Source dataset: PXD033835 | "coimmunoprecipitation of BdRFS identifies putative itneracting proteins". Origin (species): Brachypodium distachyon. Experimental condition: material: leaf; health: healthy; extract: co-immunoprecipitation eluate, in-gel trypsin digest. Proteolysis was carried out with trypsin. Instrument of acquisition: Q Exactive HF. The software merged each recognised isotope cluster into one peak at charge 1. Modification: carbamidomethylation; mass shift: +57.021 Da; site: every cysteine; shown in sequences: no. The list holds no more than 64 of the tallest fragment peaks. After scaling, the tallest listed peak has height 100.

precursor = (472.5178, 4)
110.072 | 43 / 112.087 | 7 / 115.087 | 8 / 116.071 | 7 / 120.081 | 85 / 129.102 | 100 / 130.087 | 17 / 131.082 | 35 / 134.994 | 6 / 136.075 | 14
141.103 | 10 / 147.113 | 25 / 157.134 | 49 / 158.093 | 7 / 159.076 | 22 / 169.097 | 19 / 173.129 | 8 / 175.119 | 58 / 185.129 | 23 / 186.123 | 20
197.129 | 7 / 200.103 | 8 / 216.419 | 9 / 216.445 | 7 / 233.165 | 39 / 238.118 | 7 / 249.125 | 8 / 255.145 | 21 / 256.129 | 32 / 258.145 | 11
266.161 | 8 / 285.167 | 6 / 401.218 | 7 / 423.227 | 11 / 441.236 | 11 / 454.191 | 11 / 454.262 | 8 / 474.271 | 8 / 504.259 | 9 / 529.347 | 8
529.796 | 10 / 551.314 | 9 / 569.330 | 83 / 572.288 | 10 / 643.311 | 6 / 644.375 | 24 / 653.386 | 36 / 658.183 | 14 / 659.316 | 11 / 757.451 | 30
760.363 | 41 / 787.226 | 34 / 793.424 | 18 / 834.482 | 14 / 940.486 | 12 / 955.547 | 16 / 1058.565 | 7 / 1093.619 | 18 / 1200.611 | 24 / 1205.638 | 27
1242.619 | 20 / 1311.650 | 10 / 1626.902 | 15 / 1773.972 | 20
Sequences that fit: {"LFEARPPLEHKPPVEK": 0.90}
Mods: none
Elemental formula: C88H139N23O23
Calculated monoisotopic mass: 1886.0414 Da
Error: +0.4 ppm
Share of listed intensity explained: 38%
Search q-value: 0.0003
Protein: RRM domain-containing protein (LOC100845610, I1I319)
Species: Brachypodium distachyon
Neutral mass: 1886.042 Da
Order not shown by the fragments: E3-E9, H10-K11, P12-E15
Peak identities: immonium H at 110.072, immonium R-NH3 at 112.087, immonium F at 120.081, y1-H2O at 129.102, y1-NH3 at 130.087, y1 at 147.113, a2 at 233.165, y2-H2O at 258.145, y5^2 at 285.167, int. PPVE at 423.227, y4-H2O at 454.262, int. FEAR at 504.259, y5-H2O at 551.314, y5 at 569.330, y7 at 834.482, y14 at 1626.902, y15 at 1773.972